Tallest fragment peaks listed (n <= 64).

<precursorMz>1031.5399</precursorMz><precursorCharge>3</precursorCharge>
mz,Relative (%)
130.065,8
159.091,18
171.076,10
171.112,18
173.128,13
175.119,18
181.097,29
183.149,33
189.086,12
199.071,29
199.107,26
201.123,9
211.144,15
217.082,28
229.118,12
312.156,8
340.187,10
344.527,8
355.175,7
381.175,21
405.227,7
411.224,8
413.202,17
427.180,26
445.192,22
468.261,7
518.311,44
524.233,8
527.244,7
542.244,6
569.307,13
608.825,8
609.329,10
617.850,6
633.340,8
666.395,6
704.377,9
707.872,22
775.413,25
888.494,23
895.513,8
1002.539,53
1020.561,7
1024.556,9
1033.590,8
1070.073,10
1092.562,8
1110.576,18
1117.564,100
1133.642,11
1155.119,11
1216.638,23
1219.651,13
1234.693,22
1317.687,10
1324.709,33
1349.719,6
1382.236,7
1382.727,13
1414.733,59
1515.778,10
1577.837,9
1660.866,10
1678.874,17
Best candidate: ESIDPIEAVRPAWLTPTVN(+0.98)NIAADLMVR - 0.95
Calculated mass: 3091.6012 Da
Precursor mass error: -1.1 ppm
Share of listed intensity explained: 89%
Bonds covered: 21 of 27
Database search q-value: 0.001
Source protein: Glycerol-3-phosphate acyltransferase (plsB, P58130)
Neutral mass: 3091.598 Da
Identified fragments:
| m/z | ion |
|---|---|
| 175.119 | y1 |
| 405.227 | y3 |
| 518.311 | y4 |
| 633.340 | y5 |
| 704.377 | y6 |
| 775.413 | y7 |
| 888.494 | y8 |
| 1002.539 | y9 |
| 1117.564 | y10 |
| 1216.638 | y11 |
| 608.825 | y11++ |
| 1317.687 | y12 |
| 1414.733 | y13 |
| 707.872 | y13++ |
| 1515.778 | y14 |
| 1070.073 | y19++ |
| 1155.119 | y21++ |
| 1219.651 | y22++ |
| 1324.709 | y24++ |
| 1382.236 | y25++ |
| 217.082 | b2 |
| 445.192 | b4 |
| 542.244 | b5 |
| 1110.576 | b10 |
| 1577.837 | b14 |
| 1678.874 | b15 |
| 199.071 | b2-H2O |
| 312.156 | b3-H2O |
| 427.180 | b4-H2O |
| 524.233 | b5-H2O |
| 1092.562 | b10-H2O |
| 1660.866 | b15-H2O |
| 189.086 | a2 |
| 171.112 | int. AV |
| 173.128 | int. SI-CO |
| 181.097 | int. TP-H2O |
| 183.149 | int. PI-CO |
| 199.107 | int. TP |
| 201.123 | int. SI |
| 211.144 | int. PI |
| 229.118 | int. ID |
| 340.187 | int. PIE |
| 355.175 | int. PAW |
| 411.224 | int. PIEA |
| 413.202 | int. SIDP |
| 468.261 | int. PAWL |
| 527.244 | int. PTVN(+0.98)N |
| 569.307 | int. PAWLT |
| 666.395 | int. PIEAVR |
| 159.091 | imm(W) |
| 609.329 | y11++ iso1 |
| 1382.727 | y25++ iso1 |

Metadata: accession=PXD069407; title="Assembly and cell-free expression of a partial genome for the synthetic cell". A multicistronic plasmid carrying several genes relevant to a synthetic cell, forming a partial minimal genome, was expressed in the recombinant PURE cell-free system. Recorded for this sample: material: cell-free expression reaction (PURE system); time: 16 h at 37 °C; extract: tryptic digest. Proteolysis: trypsin. Data were collected on Q Exactive.